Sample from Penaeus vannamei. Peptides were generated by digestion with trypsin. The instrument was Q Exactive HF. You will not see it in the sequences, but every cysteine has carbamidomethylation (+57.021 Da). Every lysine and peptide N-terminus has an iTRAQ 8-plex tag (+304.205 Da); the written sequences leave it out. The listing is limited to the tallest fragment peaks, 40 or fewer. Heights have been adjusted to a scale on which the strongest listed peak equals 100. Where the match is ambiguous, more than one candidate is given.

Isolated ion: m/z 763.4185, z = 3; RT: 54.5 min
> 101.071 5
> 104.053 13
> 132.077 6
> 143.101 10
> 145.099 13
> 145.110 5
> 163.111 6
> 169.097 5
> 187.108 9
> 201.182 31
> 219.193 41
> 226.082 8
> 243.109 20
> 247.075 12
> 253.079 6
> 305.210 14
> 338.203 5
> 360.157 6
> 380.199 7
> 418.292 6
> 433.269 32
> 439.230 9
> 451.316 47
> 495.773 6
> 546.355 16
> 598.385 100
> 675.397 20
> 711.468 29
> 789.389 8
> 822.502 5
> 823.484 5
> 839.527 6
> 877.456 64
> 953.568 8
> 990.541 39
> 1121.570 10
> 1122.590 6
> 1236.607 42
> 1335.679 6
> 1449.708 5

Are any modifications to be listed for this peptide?
No reportable modification.

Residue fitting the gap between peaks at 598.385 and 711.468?
Taking the difference yields 113.083, in agreement with leucine or isoleucine (L/I), residue mass 113.084.

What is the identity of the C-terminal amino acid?
Lysine, written K.

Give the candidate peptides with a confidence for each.
QLESDIMDVNQIFK
Confidence: confident

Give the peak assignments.
101.071 -> immonium Q | 104.053 -> immonium M | 243.109 -> NQ internal | 247.075 -> MD internal | 305.210 -> whole tag | 360.157 -> DIM internal | 433.269 -> b1 | 451.316 -> y1 | 546.355 -> b2 | 598.385 -> y2 | 675.397 -> b3 | 711.468 -> y3 | 822.502 -> y4-NH3 | 839.527 -> y4 | 877.456 -> b5 | 953.568 -> y5 | 990.541 -> b6 | 1121.570 -> b7 | 1236.607 -> b8 | 1335.679 -> b9 | 1449.708 -> b10